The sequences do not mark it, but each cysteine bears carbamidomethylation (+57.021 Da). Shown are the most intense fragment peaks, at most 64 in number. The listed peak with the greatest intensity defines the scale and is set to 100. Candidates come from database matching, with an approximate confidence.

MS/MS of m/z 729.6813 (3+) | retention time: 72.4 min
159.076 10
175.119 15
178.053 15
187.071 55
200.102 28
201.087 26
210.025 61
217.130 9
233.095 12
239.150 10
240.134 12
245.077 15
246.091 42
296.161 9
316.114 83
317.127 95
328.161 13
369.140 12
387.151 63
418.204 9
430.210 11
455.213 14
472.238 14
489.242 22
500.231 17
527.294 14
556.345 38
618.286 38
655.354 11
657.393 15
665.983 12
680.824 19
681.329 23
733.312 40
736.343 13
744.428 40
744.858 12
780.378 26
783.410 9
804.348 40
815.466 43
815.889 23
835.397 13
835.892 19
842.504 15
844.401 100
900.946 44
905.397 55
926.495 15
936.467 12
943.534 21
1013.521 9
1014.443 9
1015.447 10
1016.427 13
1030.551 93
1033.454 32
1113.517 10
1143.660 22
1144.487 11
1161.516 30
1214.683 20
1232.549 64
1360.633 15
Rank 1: ADEALGAAQKAQQTADEANER
P(correct): 0.99
Modified residues: none; Elemental formula: C87H143N29O37; Share of listed intensity explained: 60%; Species: Pseudomonas aeruginosa; Measured neutral mass: 2186.022 Da
Peak identities:
* 159.076 = a2
* 175.119 = y1
* 187.071 = b2
* 200.102 = AQ internal
* 201.087 = EA internal
* 245.077 = DE internal
* 316.114 = b3
* 328.161 = AQQ internal
* 369.140 = b4-H2O
* 387.151 = b4
* 418.204 = y3
* 472.238 = a5
* 489.242 = y4
* 500.231 = b5
* 618.286 = y5
* 680.824 = y12^2
* 681.329 = y12^2 M+1
* 733.312 = y6
* 736.343 = y13-NH3^2
* 744.858 = y13^2
* 780.378 = y14^2
* 804.348 = y7
* 815.889 = y15^2
* 835.397 = y16-H2O^2
* 835.892 = y16-NH3^2
* 844.401 = y16^2
* 900.946 = y17^2
* 905.397 = y8
* 936.467 = y18^2
* 1015.447 = y9-H2O
* 1016.427 = y9-NH3
* 1033.454 = y9
* 1144.487 = y10-NH3
* 1161.516 = y10
* 1232.549 = y11
* 1360.633 = y12
Probably mixed in: MNALSQASTPLAQK (2+), giving b2 246.091, b3 317.127, b4 430.210, y5 556.345, y6 657.393, y7 744.428, y8 815.466, y10 1030.551

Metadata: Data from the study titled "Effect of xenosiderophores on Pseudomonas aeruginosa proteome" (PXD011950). Sample origin: Pseudomonas aeruginosa PAO1. Conditions of this sample: strain: PAO1; material: cell lysate; medium: iron-starvation medium. The sample was digested using trypsin. Recorded on Q Exactive.